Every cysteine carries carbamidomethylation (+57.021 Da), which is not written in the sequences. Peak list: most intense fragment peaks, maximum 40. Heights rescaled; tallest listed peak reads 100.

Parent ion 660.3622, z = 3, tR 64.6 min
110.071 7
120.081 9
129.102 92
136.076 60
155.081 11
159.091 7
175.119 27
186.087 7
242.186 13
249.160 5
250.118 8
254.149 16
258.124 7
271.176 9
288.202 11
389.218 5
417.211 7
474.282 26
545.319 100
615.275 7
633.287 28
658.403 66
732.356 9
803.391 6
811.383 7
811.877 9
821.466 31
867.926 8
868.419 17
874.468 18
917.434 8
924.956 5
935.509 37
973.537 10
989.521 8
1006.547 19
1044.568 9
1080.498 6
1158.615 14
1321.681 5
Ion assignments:
| m/z | ion |
|---|---|
| 175.119 | y1 |
| 288.202 | y2 |
| 474.282 | y3 |
| 545.319 | y4 |
| 821.466 | y6 |
| 935.509 | y7 |
| 1006.547 | y8 |
| 242.186 | b2 |
| 874.468 | b8 |
| 973.537 | b9 |
| 1044.568 | b10 |
| 1158.615 | b11 |
| 1321.681 | b12 |
| 271.176 | y2-NH3 |
| 989.521 | y8-NH3 |
| 155.081 | internal PG |
| 186.087 | internal AN |
| 254.149 | internal PGV |
| 258.124 | internal AW |
| 417.211 | internal PGVY |
| 633.287 | internal PGVYTD |
| 136.076 | imm. Y |
| 159.091 | imm. W |
Interpretation: LKPGVYTDVANYLAWIR
Estimated confidence: 98%
Modifications: none
Molecular formula: C94H143N23O24
Theoretical neutral mass: 1978.0676 Da
Matched intensity: 64%
Bonds covered: 10 of 16
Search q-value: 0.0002
Neutral mass: 1978.065 Da
Residues whose order the peaks leave open: L1-K2, P3-D8

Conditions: Enzymatic digestion was performed using trypsin. Tandem mass spectra were obtained on Q Exactive HF-X.